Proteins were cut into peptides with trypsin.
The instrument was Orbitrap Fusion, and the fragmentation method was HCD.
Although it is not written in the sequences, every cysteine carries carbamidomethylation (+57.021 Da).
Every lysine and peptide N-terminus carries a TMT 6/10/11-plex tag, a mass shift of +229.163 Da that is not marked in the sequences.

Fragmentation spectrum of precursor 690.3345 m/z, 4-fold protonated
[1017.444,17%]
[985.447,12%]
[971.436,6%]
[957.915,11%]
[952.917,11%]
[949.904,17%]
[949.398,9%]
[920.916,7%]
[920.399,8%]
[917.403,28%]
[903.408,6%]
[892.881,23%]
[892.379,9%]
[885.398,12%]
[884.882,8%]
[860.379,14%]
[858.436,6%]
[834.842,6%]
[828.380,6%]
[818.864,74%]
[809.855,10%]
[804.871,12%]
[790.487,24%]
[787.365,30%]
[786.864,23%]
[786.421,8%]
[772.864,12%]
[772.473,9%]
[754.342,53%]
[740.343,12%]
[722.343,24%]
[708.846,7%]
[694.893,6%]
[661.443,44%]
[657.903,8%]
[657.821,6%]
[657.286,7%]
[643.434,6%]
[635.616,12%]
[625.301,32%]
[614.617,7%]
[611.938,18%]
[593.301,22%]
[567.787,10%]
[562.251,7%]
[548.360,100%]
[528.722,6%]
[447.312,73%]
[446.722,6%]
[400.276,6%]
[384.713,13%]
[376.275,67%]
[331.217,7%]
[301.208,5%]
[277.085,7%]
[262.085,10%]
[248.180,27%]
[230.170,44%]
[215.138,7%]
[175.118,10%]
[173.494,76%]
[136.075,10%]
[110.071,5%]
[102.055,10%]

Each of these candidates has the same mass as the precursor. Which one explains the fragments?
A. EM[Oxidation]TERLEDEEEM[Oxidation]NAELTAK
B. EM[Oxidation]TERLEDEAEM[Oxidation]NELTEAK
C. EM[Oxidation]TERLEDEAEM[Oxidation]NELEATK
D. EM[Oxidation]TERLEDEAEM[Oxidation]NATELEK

(A)

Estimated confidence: very high, 99%
Ions assigned: 376.275 y1 | 447.312 y2 | 548.360 y3 | 661.443 y4 | 790.487 y5 | 446.722 b5++ | 567.787 b7++ | 625.301 b8++ | 754.342 b10++ | 818.864 b11++ | 892.379 b12++ | 949.398 b13++ | 643.434 y4-H2O | 772.473 y5-H2O | 809.855 b11-H2O++ | 331.217 a1 | 215.138 internal LT | 262.085 internal M[Oxidation]N | 277.085 internal EM[Oxidation] | 102.055 immonium E | 230.170 intact tag | 949.904 b13++ isotope